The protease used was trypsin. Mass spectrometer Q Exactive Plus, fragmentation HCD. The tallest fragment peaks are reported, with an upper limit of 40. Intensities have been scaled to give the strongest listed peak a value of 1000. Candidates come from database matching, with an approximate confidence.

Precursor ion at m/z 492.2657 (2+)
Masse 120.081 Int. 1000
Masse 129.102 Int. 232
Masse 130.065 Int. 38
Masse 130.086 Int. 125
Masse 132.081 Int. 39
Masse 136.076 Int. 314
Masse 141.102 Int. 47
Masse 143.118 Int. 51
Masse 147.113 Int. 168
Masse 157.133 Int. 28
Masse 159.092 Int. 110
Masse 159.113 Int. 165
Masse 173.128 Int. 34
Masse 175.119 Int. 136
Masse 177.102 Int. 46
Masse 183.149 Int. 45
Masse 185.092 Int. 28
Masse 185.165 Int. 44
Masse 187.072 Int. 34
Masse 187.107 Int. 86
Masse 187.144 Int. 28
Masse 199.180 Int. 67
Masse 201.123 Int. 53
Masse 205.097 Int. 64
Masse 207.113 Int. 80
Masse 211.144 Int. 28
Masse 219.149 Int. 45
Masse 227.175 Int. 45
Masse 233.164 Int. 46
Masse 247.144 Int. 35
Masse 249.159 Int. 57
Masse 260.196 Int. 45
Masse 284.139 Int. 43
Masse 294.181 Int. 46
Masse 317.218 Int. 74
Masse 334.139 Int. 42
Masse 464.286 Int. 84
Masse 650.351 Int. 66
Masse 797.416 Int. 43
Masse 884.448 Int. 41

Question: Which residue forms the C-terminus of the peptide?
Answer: Lysine, i.e. K.

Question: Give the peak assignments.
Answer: immonium F (120.081), y1-H2O (129.102), y1-NH3 (130.086), y1 (147.113), a2 (159.113), internal FG-CO (177.102), internal GE (187.072), b2 (187.107), internal FG (205.097), y2 (260.196), y3 (317.218), internal FGE (334.139), y4 (464.286), y6 (650.351), y7 (797.416), y8 (884.448)

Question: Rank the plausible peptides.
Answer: VSFGEFGLK [99%]